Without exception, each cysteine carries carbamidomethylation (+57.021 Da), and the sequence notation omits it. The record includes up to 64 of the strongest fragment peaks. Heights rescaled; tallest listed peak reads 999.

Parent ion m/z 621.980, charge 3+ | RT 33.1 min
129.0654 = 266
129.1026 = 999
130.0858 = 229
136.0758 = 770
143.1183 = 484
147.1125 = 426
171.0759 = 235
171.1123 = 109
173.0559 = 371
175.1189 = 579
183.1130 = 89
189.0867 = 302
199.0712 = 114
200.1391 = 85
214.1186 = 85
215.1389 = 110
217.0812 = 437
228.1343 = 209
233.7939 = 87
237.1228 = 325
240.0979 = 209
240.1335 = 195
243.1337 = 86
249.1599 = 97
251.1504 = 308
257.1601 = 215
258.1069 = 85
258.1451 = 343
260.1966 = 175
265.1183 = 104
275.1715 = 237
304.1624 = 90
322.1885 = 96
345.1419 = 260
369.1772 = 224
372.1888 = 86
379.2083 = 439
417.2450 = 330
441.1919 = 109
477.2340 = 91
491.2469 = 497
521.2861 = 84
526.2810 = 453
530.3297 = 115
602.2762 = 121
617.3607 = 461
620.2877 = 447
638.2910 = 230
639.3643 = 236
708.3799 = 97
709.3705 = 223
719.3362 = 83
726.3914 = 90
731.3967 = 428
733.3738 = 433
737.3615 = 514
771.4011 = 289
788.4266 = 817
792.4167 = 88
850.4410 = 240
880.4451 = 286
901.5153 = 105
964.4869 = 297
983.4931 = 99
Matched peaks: [(147.1125, "y1"), (275.1715, "y2"), (491.2469, "y4"), (620.2877, "y5"), (733.3738, "y6"), (880.4451, "y7"), (251.1504, "b2"), (379.2083, "b3"), (526.2810, "b4"), (639.3643, "b5"), (726.3914, "b6"), (983.4931, "b8"), (129.1026, "y1-H2O"), (130.0858, "y1-NH3"), (257.1601, "y2-H2O"), (258.1451, "y2-NH3"), (237.1228, "y4-H2O++"), (602.2762, "y5-H2O"), (708.3799, "b6-H2O"), (709.3705, "b6-NH3"), (345.1419, "int SEQ"), (477.2340, "int FLSE")]
Possible peptides:
1. IHQFLSEQFLESEQK at M+1: 90%
Modifications: none; Formula: C84H127N21O27; Calculated monoisotopic mass: 1861.9210 Da; Intensity explained: 41%; Bond coverage: 11 of 14; Source protein: E3 ubiquitin-protein ligase DTX3L (DTX3L, Q8TDB6); Location: 184-198; Species: Homo sapiens

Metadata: The sample was taken from Homo sapiens. Sample conditions: material: lung tissue; clinical group: adjacent non-tumor lung; method: label-free LC-MS/MS, Q Exactive, basic reversed-phase fractionation; fraction: bRPLC fraction 02. The protein sample was treated with trypsin for digestion. Fragmentation = HCD.